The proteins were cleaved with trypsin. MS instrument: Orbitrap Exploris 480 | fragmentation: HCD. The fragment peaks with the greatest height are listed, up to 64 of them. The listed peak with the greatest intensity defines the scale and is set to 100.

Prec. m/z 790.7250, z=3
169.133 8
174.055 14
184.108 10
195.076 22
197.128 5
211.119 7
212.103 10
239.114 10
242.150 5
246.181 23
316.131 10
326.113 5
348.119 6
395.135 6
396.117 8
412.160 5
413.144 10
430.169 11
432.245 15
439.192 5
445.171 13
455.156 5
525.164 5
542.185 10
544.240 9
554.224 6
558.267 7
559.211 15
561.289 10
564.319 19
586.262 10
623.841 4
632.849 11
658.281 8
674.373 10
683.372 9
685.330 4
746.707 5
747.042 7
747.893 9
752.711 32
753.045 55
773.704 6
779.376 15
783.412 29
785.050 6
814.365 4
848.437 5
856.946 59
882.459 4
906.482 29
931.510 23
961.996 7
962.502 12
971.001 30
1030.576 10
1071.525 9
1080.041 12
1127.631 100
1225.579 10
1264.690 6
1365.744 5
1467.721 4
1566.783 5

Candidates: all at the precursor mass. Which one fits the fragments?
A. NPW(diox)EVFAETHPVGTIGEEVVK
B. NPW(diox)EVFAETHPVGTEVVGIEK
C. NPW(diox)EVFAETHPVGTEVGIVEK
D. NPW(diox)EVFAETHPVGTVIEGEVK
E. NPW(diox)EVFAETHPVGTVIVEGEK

Choose D, NPW(diox)EVFAETHPVGTVIEGEVK.

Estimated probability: 0.90
Annotation:
246.181	y2
432.245	y4
561.289	y5
674.373	y6
931.510	y9
1030.576	y10
1127.631	y11
564.319	y11 2+
1264.690	y12
632.849	y12 2+
1365.744	y13
683.372	y13 2+
747.893	y14 2+
783.412	y15 2+
856.946	y16 2+
906.482	y17 2+
971.001	y18 2+
1080.041	y19 2+
752.711	y20 3+
212.103	b2
430.169	b3
559.211	b4
658.281	b5
623.841	y12-H2O 2+
848.437	y16-NH3 2+
961.996	y18-H2O 2+
1071.525	y19-NH3 2+
195.076	b2-NH3
412.160	b3-H2O
413.144	b3-NH3
542.185	b4-NH3
184.108	a2
785.050	parent-NH3 3+
169.133	PV-CO internal
197.128	PV internal
211.119	TH-CO internal
239.114	TH internal
316.131	PW(diox) internal
348.119	W(diox)E internal
439.192	AETH internal
445.171	PW(diox)E internal
544.240	PW(diox)EV internal
753.045	y20 3+ isotope
962.502	y18-H2O 2+ isotope